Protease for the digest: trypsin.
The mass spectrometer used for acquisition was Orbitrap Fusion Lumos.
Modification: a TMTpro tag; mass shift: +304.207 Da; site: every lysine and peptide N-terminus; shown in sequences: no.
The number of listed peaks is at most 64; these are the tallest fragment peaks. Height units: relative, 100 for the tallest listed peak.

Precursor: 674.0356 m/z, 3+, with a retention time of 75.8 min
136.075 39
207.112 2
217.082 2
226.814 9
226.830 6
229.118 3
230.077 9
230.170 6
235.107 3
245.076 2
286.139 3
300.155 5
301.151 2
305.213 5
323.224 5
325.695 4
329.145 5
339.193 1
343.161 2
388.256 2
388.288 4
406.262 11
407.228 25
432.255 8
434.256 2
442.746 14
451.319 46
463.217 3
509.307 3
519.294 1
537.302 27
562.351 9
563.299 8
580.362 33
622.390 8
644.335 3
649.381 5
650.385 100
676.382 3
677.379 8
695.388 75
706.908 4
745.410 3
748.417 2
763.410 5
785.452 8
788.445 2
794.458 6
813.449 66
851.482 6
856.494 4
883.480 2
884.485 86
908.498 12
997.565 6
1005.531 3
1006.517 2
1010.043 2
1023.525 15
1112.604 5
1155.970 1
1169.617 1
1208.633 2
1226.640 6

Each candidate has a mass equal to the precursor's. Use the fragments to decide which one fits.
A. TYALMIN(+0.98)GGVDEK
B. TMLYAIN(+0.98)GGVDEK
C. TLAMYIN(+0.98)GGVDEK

Result: B, TMLYAIN(+0.98)GGVDEK. Per candidate, the matched b and y ions number 13 for A, 16 for B and 13 for C.

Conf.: secure, 99%
Annotation: imm. Y = 136.075; internal YA-CO = 207.112; internal DE-CO = 217.082; internal IN(+0.98) = 229.118; internal N(+0.98)GG = 230.077; internal YA = 235.107; internal DE = 245.076; internal IN(+0.98)G = 286.139; internal AIN(+0.98) = 300.155; cleaved tag = 305.213; internal N(+0.98)GGV = 329.145; y3-H2O++ = 339.193; internal IN(+0.98)GG = 343.161; b1 = 406.262; y1 = 451.319; internal YAIN(+0.98) = 463.217; a2 = 509.307; b2-H2O = 519.294; b2 = 537.302; y2-H2O = 562.351; y2 = 580.362; a3 = 622.390; b3 = 650.385; y3-H2O = 677.379; y3 = 695.388; a4 = 785.452; y4 = 794.458; b4 = 813.449; y5 = 851.482; a5 = 856.494; b5 = 884.485; y6 = 908.498; b6 = 997.565; y7 = 1023.525; b7 = 1112.604; b8 = 1169.617; b9-H2O = 1208.633; b9 = 1226.640